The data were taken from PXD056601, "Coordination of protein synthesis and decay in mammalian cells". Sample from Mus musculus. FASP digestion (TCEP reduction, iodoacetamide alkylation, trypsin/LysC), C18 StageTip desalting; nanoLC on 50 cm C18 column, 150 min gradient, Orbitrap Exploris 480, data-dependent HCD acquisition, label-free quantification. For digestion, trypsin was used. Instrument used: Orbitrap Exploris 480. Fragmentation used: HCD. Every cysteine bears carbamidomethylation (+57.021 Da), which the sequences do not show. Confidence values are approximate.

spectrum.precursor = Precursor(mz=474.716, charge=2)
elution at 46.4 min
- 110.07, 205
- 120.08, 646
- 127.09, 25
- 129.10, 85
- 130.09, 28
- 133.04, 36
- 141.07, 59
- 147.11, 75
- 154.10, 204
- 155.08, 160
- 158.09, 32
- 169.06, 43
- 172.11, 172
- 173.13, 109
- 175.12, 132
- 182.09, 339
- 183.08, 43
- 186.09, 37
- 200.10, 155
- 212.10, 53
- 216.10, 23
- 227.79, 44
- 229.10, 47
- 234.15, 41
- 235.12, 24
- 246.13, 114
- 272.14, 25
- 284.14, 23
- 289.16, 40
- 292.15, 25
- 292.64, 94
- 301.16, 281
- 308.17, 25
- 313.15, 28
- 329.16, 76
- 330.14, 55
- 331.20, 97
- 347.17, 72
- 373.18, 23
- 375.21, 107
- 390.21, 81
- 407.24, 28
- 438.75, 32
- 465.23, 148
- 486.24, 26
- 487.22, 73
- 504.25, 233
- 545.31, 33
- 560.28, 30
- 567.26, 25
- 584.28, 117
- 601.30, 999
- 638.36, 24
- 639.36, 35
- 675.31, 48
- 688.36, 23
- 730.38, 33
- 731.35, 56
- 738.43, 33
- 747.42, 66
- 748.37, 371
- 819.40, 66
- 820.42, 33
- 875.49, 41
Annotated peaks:
147.11 y(1) +K
375.21 y(3) +PM
560.28 y(5) +GQ
675.31 y(6) +D
129.10 y(1)-H2O
130.09 y(1)-NH3
486.24 y(4)-NH3
272.14 y(5)-NH3++
329.16 y(6)-H2O++
133.04 a(1)
246.13 a(2)
Top candidate: CLDGQPMK
Assignment confidence: 90%
PTMs: only the fixed ones; Molecular formula: C38H65N11O13S2; Calculated mass: 947.4205 Da; Cleavages seen: 4 of 7; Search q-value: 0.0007; From protein: Polymerase delta-interacting protein 3 (Poldip3, Q8BG81); Protein positions: 338-345; Taxon: Mus musculus
Likely co-fragmented peptide: QAFPNTNR, 2+, precursor 474.24. Ions: y(1) 175.12, b(2) 200.10, y(2) 289.16, b(3) 347.17, y(3) 390.21, y(4) 504.25, y(5) 601.30, y(6) 748.37